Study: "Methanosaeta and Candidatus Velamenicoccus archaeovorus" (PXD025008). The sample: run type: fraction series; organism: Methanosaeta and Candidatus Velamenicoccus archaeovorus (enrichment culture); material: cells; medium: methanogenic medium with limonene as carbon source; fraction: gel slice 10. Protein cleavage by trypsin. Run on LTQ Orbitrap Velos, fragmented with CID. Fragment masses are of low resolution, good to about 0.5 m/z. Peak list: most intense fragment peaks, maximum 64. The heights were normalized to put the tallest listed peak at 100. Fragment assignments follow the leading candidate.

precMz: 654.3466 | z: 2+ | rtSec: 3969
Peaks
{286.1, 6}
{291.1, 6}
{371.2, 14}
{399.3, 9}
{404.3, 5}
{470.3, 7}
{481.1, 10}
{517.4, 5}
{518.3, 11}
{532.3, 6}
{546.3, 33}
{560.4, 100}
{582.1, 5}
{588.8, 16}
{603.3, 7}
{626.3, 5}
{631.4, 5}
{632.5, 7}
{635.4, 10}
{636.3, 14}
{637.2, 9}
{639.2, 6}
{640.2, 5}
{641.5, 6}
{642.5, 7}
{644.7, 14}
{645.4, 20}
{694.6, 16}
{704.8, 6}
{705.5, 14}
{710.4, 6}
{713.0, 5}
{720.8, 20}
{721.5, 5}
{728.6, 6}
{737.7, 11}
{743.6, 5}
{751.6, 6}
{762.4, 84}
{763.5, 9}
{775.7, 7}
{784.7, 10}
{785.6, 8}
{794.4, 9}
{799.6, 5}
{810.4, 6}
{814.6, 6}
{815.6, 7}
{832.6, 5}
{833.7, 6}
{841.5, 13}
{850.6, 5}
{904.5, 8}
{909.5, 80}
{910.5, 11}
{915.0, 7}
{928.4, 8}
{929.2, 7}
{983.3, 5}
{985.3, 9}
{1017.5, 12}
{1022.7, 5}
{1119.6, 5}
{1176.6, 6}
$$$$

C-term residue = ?
K, lysine.

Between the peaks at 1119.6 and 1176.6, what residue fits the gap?
It works out to 57.0, which fits glycine (G) (residue mass 57.0).

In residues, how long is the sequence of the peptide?
Number of residues: 13.

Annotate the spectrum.
mz,ion
291.1,y3 +SGK
404.3,y4 +L
517.4,y5 +L
705.5,y7 +GM
762.4,y8 +G
909.5,y9 +F
1022.7,y10 +I
1119.6,y11 +P
560.4,y11++
1176.6,y12 +G
588.8,y12++
286.1,b3 +MGP
399.3,b4 +I
546.3,b5 +F
603.3,b6 +G
904.5,b9 +GML
1017.5,b10 +L
631.4,y6-NH3
371.2,a4
518.3,a5
645.4,parent-H2O++
763.5,y8 M+1
910.5,y9 M+1

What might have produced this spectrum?
MGPIFGGMLLSGK
Match probability: 0.99

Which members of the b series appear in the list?
b3, b4, b5, b6, b9 and b10.

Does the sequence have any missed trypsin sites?
Missed cleavages: none.